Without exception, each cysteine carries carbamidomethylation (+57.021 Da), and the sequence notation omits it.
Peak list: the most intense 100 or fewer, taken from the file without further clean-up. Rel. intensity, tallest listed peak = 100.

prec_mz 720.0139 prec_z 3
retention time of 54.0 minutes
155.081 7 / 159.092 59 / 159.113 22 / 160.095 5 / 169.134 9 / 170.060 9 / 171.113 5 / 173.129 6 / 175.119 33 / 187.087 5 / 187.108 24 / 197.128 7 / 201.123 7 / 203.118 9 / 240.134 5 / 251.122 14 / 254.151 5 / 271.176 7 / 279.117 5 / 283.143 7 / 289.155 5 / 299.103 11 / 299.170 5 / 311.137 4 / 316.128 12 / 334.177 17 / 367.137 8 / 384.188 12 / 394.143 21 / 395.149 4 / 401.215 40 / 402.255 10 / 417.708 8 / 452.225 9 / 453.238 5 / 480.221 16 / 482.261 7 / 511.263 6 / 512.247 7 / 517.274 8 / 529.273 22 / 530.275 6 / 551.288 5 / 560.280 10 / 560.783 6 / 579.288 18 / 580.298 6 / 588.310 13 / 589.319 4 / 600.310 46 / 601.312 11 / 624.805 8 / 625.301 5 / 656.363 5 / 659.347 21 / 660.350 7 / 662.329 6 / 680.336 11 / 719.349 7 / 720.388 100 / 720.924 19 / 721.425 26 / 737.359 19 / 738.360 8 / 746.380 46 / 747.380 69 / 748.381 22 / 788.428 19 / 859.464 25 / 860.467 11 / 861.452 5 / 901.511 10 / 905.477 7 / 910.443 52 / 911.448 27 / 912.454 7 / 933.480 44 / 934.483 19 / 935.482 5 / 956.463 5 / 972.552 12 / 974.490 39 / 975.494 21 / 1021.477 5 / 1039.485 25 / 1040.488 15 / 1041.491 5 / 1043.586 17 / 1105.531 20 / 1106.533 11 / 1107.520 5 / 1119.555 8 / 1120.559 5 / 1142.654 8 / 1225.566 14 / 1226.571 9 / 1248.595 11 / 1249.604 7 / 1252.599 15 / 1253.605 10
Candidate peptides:
1) GGDHIVTGPVWEYFAQPER | 99%
Modifications: none | Calculated mass: 2157.0280 Da | Error: -3.7 ppm | Taxon: Frankia alni | Order not shown by the fragments: G1-H4, P17-E18
Identified fragments:
  155.081 internal GP
  159.092 Imm-W
  160.095 Imm-W isotope
  169.134 internal PV-CO
  173.129 internal VT-CO
  175.119 y1
  197.128 internal PV
  201.123 internal VT
  254.151 internal GPV
  283.143 internal YF-CO
  311.137 internal YF
  316.128 internal WE
  367.137 b4
  384.188 y3-NH3
  401.215 y3
  417.708 b9^2
  452.225 a5
  480.221 b5
  511.263 y4-H2O
  512.247 y4-NH3
  529.273 y4
  530.275 y4 isotope
  560.280 b11^2
  560.783 b11^2 isotope
  579.288 b6
  600.310 y5
  601.312 y5 isotope
  624.805 b12^2
  625.301 b12^2 isotope
  662.329 b7-H2O
  680.336 b7
  737.359 b8
  738.360 b8 isotope
  747.380 y6
  748.381 y6 isotope
  910.443 y7
  911.448 y7 isotope
  912.454 y7 2nd isotope
  933.480 b10
  934.483 b10 isotope
  935.482 b10 2nd isotope
  1021.477 y8-H2O
  1039.485 y8
  1040.488 y8 isotope
  1041.491 y8 2nd isotope
  1119.555 b11
  1120.559 b11 isotope
  1225.566 y9
  1226.571 y9 isotope
  1248.595 b12
  1249.604 b12 isotope
Probable co-eluting peptide: AGGIVAALGSGLVAER/2 at m/z 720.91, with b4 299.170, y8 788.428, y9 901.511, y10 972.552, y11 1043.586, y12 1142.654

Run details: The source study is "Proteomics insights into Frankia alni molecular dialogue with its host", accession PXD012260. The sample was sourced from Frankia alni ACN14a. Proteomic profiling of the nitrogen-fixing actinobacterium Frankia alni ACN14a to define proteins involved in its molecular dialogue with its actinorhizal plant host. Sample conditions: strain: ACN14a. The digest was prepared with trypsin. Spectrometer: Q Exactive.